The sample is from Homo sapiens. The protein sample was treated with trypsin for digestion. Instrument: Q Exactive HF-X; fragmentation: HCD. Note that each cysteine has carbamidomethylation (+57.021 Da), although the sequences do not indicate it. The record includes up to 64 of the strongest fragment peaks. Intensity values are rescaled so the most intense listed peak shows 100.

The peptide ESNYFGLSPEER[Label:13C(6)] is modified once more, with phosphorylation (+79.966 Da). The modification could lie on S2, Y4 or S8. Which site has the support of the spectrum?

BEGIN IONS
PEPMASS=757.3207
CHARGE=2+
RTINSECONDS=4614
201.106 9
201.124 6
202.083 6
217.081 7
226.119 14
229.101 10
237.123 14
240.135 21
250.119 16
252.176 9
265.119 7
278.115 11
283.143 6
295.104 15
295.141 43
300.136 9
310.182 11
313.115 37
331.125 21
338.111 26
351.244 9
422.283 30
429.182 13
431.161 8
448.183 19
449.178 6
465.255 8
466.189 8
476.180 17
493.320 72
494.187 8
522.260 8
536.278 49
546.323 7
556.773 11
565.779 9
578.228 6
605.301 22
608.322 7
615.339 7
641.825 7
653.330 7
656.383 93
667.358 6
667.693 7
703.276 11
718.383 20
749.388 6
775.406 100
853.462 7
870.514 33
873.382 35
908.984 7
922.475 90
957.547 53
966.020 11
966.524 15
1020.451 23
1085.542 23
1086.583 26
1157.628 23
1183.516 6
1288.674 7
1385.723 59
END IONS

It sits on S8: ESNYFGLS[Phospho]PEER[Label:13C(6)]. A modification at S8 accounts for y5 at 703.276, y7 at 873.382 and y8 at 1020.451, whereas one at Y4 does not. The fragment evidence, b3 at 331.125, y7 at 873.382 and y8 at 1020.451, agrees with S8 but not with S2.

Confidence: very strong
Matched peaks:
217.08 b2
310.18 y2
313.12 b3-18
331.13 b3
338.11 internal-GLS[Phospho]
476.18 b4-18
494.19 b4
536.28 y4
605.30 y5-98
703.28 y5
718.38 y6-98
775.41 y7-98
873.38 y7
922.48 y8-98
1020.45 y8
1085.54 y9-98
1183.52 y9